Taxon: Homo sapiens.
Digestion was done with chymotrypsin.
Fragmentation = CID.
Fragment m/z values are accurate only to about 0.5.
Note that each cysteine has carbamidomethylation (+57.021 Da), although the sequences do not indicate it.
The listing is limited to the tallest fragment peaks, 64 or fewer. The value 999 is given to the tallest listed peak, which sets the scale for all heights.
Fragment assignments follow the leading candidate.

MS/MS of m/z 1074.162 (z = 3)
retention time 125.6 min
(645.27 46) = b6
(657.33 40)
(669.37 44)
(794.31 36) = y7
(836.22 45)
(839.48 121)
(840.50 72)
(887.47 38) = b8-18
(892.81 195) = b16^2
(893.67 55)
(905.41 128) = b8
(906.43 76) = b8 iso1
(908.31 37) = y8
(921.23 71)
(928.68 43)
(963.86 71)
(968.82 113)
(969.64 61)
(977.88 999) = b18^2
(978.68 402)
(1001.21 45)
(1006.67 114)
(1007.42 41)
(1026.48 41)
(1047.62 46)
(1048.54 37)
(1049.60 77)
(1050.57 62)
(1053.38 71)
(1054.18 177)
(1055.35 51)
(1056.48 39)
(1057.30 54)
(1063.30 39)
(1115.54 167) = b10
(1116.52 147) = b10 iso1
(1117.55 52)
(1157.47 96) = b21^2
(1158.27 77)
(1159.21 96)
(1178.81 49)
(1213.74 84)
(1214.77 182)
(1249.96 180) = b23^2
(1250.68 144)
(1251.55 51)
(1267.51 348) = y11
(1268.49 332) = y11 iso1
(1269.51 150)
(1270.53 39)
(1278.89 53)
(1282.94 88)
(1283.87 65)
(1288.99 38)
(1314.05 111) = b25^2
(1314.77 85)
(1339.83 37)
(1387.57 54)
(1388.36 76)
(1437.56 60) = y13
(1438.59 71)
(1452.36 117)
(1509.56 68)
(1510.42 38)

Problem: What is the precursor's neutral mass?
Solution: M = (m/z − 1.00728) × 3 = 3219.464 Da.

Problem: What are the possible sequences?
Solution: AGHYDTPYPLPKSDQIGLPDFNAGAM(+15.99)ENW - very strong

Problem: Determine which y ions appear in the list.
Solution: y7, y8, y11 and y13.